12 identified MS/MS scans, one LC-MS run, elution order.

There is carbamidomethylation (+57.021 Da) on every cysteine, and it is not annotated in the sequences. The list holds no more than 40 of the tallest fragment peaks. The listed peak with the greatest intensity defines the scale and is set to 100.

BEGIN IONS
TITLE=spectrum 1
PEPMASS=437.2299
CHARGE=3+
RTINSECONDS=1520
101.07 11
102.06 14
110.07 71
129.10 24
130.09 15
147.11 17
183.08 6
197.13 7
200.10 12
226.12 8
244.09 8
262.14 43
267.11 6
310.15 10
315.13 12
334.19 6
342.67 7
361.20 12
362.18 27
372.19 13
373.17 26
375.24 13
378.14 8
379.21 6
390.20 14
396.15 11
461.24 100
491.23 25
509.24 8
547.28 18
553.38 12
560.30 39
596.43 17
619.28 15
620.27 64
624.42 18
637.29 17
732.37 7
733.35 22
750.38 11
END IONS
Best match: QLHEELVAQDK
Confidence in the match: almost certain, 99%
From protein: Carnitine O-palmitoyltransferase 2, mitochondrial (cpt2, A0A8C4GJM7)
Annotation: {"147.11": "y1 +K", "262.14": "y2 +D", "390.20": "y3 +Q", "461.24": "y4 +A", "560.30": "y5 +V", "379.21": "b3 +QLH", "637.29": "b5 +EE", "750.38": "b6 +L", "129.10": "y1-H2O", "130.09": "y1-NH3", "372.19": "y3-H2O", "373.17": "y3-NH3", "361.20": "b3-H2O", "362.18": "b3-NH3", "491.23": "b4-NH3", "619.28": "b5-H2O", "620.27": "b5-NH3", "310.15": "b5-H2O²⁺", "732.37": "b6-H2O", "733.35": "b6-NH3", "101.07": "a1", "200.10": "int. AQ", "244.09": "int. QD", "267.11": "int. HE", "315.13": "int. AQD", "378.14": "int. HEE-H2O", "396.15": "int. HEE", "509.24": "int. LHEE", "102.06": "Imm-E", "110.07": "Imm-H"}

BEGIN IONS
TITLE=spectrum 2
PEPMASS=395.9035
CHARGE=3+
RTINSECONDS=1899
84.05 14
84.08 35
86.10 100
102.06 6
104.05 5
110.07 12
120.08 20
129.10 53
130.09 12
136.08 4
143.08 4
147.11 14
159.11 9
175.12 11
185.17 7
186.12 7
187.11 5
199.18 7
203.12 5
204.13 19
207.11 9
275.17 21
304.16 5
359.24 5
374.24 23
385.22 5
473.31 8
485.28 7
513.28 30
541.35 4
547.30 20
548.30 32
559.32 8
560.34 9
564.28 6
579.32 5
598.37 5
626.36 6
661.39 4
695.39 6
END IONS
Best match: IRDQLSVVAGK
Confidence in the match: almost certain, 99%
From protein: COMM domain-containing protein (commd9, A0A8P4K4G7)
Annotation: {"147.11": "y1 +K", "204.13": "y2 +G", "275.17": "y3 +A", "374.24": "y4 +V", "473.31": "y5 +V", "560.34": "y6 +S", "385.22": "b3 +IRD", "513.28": "b4 +Q", "626.36": "b5 +L", "129.10": "y1-H2O", "130.09": "y1-NH3", "186.12": "y2-H2O", "187.11": "y2-NH3", "695.39": "b6-H2O", "485.28": "a4", "598.37": "a5", "84.05": "Imm-Q-NH3", "84.08": "Imm-K-NH3", "86.10": "Imm-L/I"}

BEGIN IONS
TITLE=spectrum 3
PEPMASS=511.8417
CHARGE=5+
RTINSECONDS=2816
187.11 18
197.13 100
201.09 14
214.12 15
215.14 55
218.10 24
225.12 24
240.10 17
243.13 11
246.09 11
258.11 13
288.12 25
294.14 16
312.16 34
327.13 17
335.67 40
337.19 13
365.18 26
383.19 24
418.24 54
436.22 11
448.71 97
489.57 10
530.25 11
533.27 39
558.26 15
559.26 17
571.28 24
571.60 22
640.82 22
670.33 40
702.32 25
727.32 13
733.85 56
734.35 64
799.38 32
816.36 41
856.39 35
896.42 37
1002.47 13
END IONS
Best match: EISAEQSVNMGELRDPEHDKDR
Confidence in the match: highly likely, 90%
From protein: Cytochrome b-c1 complex subunit Rieske, mitochondrial (A0A8C4HYA7)
Annotation: {"418.24": "y3 +KDR", "533.27": "y4 +D", "670.33": "y5 +H", "335.67": "y5²⁺", "799.38": "y6 +E", "896.42": "y7 +P", "448.71": "y7²⁺", "640.82": "y10²⁺ +LRD", "733.85": "y12²⁺ +GE", "489.57": "y12³⁺", "856.39": "y14²⁺ +NM", "243.13": "b2 +EI", "530.25": "b5 +SAE", "225.12": "b2-H2O", "312.16": "b3-H2O", "383.19": "b4-H2O", "727.32": "b7-H2O", "215.14": "a2", "187.11": "int. SV", "201.09": "int. AE", "214.12": "int. VN", "218.10": "int. NM-CO", "240.10": "int. EQ-H2O", "246.09": "int. NM", "258.11": "int. EQ", "288.12": "int. SAE", "734.35": "y12²⁺+i"}

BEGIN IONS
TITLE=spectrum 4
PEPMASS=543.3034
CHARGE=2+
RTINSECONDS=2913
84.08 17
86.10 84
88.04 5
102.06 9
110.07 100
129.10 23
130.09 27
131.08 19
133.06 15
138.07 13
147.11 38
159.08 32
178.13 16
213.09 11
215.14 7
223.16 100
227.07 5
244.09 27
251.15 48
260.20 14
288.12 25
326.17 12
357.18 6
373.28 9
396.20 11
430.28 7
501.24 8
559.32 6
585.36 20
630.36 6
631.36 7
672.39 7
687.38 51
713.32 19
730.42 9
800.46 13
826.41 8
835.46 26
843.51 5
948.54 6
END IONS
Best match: HIYSPDLLK
Confidence in the match: almost certain, 99%
From protein: Peroxisomal 2,4-dienoyl-CoA reductase [(3E)-enoyl-CoA-producing] (decr2, A0A8C4GJ35)
Annotation: {"147.11": "y1 +K", "260.20": "y2 +L", "373.28": "y3 +L", "585.36": "y5 +PD", "672.39": "y6 +S", "835.46": "y7 +Y", "948.54": "y8 +I", "251.15": "b2 +HI", "501.24": "b4 +YS", "713.32": "b6 +PD", "826.41": "b7 +L", "129.10": "y1-H2O", "130.09": "y1-NH3", "396.20": "b3-H2O", "223.16": "a2", "213.09": "int. PD", "326.17": "int. PDL", "84.08": "Imm-K-NH3", "86.10": "Imm-L/I", "88.04": "Imm-D", "110.07": "Imm-H"}
Likely also present: SAEIGAEALAR [z=2] - b2 159.08, b3 288.12, y4 430.28, y5 559.32, y6 630.36, y7 687.38, y8 800.46

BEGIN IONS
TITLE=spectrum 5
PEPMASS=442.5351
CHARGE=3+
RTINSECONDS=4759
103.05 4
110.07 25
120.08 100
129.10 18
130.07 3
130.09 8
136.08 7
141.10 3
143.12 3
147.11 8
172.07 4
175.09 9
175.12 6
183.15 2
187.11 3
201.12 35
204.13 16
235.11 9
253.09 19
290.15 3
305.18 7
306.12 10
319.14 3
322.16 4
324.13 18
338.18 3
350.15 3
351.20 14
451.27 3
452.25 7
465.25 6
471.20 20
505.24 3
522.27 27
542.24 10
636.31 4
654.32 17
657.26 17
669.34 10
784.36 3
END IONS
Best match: HDAFADFGNFGK
Confidence in the match: almost certain, 99%
From protein: Clathrin interactor 1a (clint1a, A0A8C4DP94)
Annotation: {"147.11": "y1 +K", "204.13": "y2 +G", "351.20": "y3 +F", "465.25": "y4 +N", "522.27": "y5 +G", "669.34": "y6 +F", "784.36": "y7 +D", "253.09": "b2 +HD", "324.13": "b3 +A", "471.20": "b4 +F", "542.24": "b5 +A", "657.26": "b6 +D", "129.10": "y1-H2O", "130.09": "y1-NH3", "187.11": "y2-NH3", "505.24": "y5-NH3", "306.12": "b3-H2O", "172.07": "int. GN", "319.14": "int. FGN", "110.07": "Imm-H", "120.08": "Imm-F"}

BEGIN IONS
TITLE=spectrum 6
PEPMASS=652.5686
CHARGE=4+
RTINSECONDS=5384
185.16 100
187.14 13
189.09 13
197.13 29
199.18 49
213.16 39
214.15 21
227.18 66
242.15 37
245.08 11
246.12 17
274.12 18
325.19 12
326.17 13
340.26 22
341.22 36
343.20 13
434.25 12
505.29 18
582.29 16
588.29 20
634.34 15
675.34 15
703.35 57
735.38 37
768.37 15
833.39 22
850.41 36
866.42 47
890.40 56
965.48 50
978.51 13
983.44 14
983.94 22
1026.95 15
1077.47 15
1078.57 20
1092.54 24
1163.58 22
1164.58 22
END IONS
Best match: VLQLTSWDEDAWANKDTEAMKR
Confidence in the match: almost certain, 99%
From protein: Vinculin (LOC127373107, A0A8P4KPX5)
Annotation: {"434.25": "y3 +MKR", "505.29": "y4 +A", "634.34": "y5 +E", "735.38": "y6 +T", "850.41": "y7 +D", "978.51": "y8 +K", "1092.54": "y9 +N", "1163.58": "y10 +A", "582.29": "y10²⁺", "675.34": "y11²⁺ +W", "768.37": "y13²⁺ +DA", "890.40": "y15²⁺ +DE", "983.44": "y16²⁺ +W", "1026.95": "y17²⁺ +S", "1077.47": "y18²⁺ +T", "213.16": "b2 +VL", "341.22": "b3 +Q", "185.16": "a2", "189.09": "int. TS", "214.15": "int. LQ-CO", "242.15": "int. LQ", "245.08": "int. DE", "246.12": "int. SW-CO", "274.12": "int. SW", "325.19": "int. QLT-H2O", "343.20": "int. QLT", "983.94": "y16²⁺+i", "1164.58": "y10+i"}

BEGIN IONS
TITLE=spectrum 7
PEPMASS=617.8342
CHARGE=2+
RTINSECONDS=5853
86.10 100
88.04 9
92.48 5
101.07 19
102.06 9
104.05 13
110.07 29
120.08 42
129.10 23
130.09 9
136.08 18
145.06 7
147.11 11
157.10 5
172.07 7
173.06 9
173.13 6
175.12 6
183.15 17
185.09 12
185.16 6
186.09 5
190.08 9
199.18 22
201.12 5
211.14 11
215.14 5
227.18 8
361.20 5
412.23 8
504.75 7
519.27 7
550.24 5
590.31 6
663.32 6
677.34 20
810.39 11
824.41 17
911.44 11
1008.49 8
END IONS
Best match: LLPSFSALCAR
Confidence in the match: almost certain, 99%
From protein: Microtubule-actin cross-linking factor 1 (macf1a, A0A8P4KRF0)
Annotation: {"175.12": "y1 +R", "519.27": "y4 +LCA", "590.31": "y5 +A", "677.34": "y6 +S", "824.41": "y7 +F", "911.44": "y8 +S", "1008.49": "y9 +P", "504.75": "y9²⁺", "227.18": "b2 +LL", "199.18": "a2", "157.10": "int. PS-CO", "183.15": "int. LP-CO", "185.09": "int. PS", "211.14": "int. LP", "86.10": "Imm-L/I", "120.08": "Imm-F"}

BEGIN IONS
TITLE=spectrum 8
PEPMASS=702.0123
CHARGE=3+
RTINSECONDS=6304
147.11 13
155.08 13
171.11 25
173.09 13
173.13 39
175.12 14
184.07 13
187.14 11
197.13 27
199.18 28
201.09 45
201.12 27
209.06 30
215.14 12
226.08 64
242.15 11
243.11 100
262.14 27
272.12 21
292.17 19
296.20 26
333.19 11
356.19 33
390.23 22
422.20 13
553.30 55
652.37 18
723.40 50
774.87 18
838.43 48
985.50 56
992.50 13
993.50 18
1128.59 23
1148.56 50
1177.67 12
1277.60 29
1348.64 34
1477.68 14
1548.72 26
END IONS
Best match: NQLTVAEAEYFDAVYKDK
Confidence in the match: almost certain, 99%
From protein: Sulfotransferase (LOC127373582, A0A8C4HRN8)
Annotation: {"147.11": "y1 +K", "262.14": "y2 +D", "390.23": "y3 +K", "553.30": "y4 +Y", "652.37": "y5 +V", "723.40": "y6 +A", "838.43": "y7 +D", "985.50": "y8 +F", "1148.56": "y9 +Y", "1277.60": "y10 +E", "1348.64": "y11 +A", "1477.68": "y12 +E", "1548.72": "y13 +A", "774.87": "y13²⁺", "243.11": "b2 +NQ", "356.19": "b3 +L", "226.08": "b2-NH3", "171.11": "int. VA", "173.09": "int. AE-CO", "173.13": "int. TV-CO", "187.14": "int. LT-CO", "197.13": "int. LT-H2O", "201.09": "int. AE", "201.12": "int. TV", "215.14": "int. LT", "242.15": "int. QL", "272.12": "int. AEA", "292.17": "int. YK"}

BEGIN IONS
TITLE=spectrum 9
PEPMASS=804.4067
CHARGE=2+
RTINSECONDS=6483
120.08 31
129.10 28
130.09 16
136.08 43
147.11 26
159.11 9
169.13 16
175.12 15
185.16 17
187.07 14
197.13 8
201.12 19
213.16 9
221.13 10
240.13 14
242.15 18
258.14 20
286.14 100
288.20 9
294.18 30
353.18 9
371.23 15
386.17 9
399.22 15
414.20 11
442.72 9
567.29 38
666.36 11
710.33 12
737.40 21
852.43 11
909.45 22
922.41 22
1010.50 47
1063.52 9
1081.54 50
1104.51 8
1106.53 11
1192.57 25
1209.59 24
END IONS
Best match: ADVIQATGDAVCIFK
Confidence in the match: almost certain, 99%
From protein: FACT complex subunit SSRP1 (ssrp1a, A0A8P4KRG3)
Annotation: {"147.11": "y1 +K", "294.18": "y2 +F", "567.29": "y4 +CI", "666.36": "y5 +V", "737.40": "y6 +A", "852.43": "y7 +D", "909.45": "y8 +G", "1010.50": "y9 +T", "1081.54": "y10 +A", "1209.59": "y11 +Q", "187.07": "b2 +AD", "286.14": "b3 +V", "399.22": "b4 +I", "129.10": "y1-H2O", "130.09": "y1-NH3", "1063.52": "y10-H2O", "1192.57": "y11-NH3", "258.14": "a3", "371.23": "a4", "185.16": "int. VI-CO", "213.16": "int. VI", "242.15": "int. IQ", "120.08": "Imm-F"}

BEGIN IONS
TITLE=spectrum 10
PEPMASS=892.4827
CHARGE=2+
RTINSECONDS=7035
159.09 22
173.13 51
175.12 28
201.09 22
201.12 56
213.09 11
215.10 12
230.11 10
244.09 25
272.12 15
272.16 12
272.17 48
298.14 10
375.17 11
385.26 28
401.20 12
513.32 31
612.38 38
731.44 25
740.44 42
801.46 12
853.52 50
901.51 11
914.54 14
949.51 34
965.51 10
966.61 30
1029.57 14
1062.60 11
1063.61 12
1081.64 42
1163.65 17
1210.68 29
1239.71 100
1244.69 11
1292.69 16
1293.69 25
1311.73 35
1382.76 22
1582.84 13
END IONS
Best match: VDTTQPIDLTQLVNAR
Confidence in the match: highly likely, 90%
From protein: Large ribosomal subunit protein uL15m (mrpl15, A0A8C4I1L0)
Annotation: {"175.12": "y1 +R", "801.46": "y7", "914.54": "y8 +L", "1029.57": "y9 +D", "1239.71": "y11 +PI", "215.10": "b2 +VD", "298.14": "b3-H2O"}
Likely also present: TVAEATEDILQVQLPR [z=2] - b2 201.12, b3 272.16, y2 272.17, y3 385.26, b4 401.20, y4 513.32, y5 612.38, y6 740.44, y7 853.52, y8 966.61, y9 1081.64, y10 1210.68, y11 1311.73, y12 1382.76, y14 1582.84

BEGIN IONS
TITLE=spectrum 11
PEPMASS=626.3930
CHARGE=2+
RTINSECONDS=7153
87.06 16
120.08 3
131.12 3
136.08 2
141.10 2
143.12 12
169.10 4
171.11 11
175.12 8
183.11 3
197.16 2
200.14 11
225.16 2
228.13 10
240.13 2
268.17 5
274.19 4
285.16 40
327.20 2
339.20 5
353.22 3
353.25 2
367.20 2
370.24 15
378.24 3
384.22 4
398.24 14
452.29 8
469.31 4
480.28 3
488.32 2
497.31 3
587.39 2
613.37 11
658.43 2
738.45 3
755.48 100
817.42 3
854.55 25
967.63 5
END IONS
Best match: GLNIVPAVISLR
Confidence in the match: almost certain, 99%
From protein: Collagen type VI alpha 6 chain (LOC127362922, A0A8P4GET1)
Annotation: {"175.12": "y1 +R", "488.32": "y4 +ISL", "587.39": "y5 +V", "658.43": "y6 +A", "755.48": "y7 +P", "378.24": "y7²⁺", "854.55": "y8 +V", "967.63": "y9 +I", "171.11": "b2 +GL", "285.16": "b3 +N", "398.24": "b4 +I", "497.31": "b5 +V", "738.45": "y7-NH3", "480.28": "b5-NH3", "143.12": "a2", "370.24": "a4", "469.31": "a5", "141.10": "int. PA-CO", "169.10": "int. PA", "200.14": "int. LN-CO", "228.13": "int. LN", "268.17": "int. VPA", "327.20": "int. NIV", "87.06": "Imm-N"}

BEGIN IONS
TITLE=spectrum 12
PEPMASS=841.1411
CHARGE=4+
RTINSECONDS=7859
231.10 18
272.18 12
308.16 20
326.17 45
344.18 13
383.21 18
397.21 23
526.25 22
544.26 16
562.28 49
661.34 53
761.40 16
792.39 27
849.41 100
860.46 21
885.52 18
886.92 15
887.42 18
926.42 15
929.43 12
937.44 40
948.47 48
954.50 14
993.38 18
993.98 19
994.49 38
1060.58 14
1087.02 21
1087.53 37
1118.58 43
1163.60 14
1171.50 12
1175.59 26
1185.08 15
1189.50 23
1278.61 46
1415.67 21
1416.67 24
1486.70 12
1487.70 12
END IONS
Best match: ETIAESSDCPVWLTASQAHCGIVGMVNCLR
Confidence in the match: almost certain, 99%
Annotation: {"562.28": "y4", "661.34": "y5 +V", "792.39": "y6 +M", "849.41": "y7 +G", "948.47": "y8 +V", "1118.58": "y10 +GI", "1278.61": "y11 +C", "1415.67": "y12 +H", "1486.70": "y13 +A", "886.92": "y16²⁺ +ASQ", "937.44": "y17²⁺ +T", "993.98": "y18²⁺ +L", "1087.02": "y19²⁺ +W", "1185.08": "y21²⁺ +PV", "231.10": "b2 +ET", "344.18": "b3 +I", "544.26": "b5 +AE", "993.38": "b9", "1189.50": "b11 +PV", "326.17": "b3-H2O", "397.21": "b4-H2O", "526.25": "b5-H2O", "1171.50": "b11-H2O", "383.21": "int. PVW", "887.42": "y16²⁺+i", "994.49": "y18²⁺+i", "1087.53": "y19²⁺+i", "1416.67": "y12+i", "1487.70": "y13+i"}

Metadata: Source organism: Dicentrarchus labrax. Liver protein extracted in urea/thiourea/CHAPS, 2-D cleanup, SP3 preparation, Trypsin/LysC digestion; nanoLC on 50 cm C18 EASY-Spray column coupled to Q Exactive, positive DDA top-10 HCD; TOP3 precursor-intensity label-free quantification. The peptides come from proteins digested with trypsin. The mass spectrometer used for acquisition was Q Exactive.